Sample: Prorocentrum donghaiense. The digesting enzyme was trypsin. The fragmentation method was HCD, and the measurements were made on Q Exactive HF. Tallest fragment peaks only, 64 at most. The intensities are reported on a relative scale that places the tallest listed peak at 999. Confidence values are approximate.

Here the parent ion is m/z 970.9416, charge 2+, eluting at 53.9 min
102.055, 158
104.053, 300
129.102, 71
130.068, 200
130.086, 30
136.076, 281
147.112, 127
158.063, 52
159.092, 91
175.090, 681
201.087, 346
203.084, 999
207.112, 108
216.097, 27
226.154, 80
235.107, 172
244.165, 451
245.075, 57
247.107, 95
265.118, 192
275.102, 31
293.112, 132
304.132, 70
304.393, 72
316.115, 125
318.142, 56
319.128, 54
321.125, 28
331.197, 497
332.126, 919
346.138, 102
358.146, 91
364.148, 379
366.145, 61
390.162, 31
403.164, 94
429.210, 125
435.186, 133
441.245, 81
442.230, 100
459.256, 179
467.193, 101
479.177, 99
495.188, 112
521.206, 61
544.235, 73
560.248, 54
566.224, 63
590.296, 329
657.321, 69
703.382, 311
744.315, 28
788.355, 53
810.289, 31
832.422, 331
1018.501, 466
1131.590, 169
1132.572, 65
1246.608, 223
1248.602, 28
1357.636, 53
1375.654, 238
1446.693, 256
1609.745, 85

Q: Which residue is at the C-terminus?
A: Lysine [K].

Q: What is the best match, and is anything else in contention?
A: MGEYAEELWELMQSPK (very strong)

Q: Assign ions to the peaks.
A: imm. E (102.055), imm. M (104.053), y1-H2O+ (129.102), y1-NH3+ (130.086), imm. Y (136.076), y1+ (147.112), imm. W (159.092), y2-H2O+ (226.154), y2+ (244.165), y3+ (331.197), internal-EYA-H2O (346.138), internal-EYA (364.148), internal-ELW (429.210), y4-H2O+ (441.245), y4-NH3+ (442.230), y4+ (459.256), y5+ (590.296), y6+ (703.382), b7+ (810.289), y7+ (832.422), y8+ (1018.501), y9+ (1131.590)

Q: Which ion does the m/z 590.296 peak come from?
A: For m/z 590.296, the assignment is y5+: the last 5 residues (MQSPK), charge 1+.

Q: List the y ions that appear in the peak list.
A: y1, y2, y3, y4, y5, y6, y7, y8 and y9.

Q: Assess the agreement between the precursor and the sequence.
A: Taking 970.9421 as the calculated m/z, the error equals -0.5 ppm.

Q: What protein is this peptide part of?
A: ferredoxin--NADP(+) reductase (PCOR1329_LOCUS25169, A0ABN9S036, Prorocentrum cordatum), residues 333 to 348.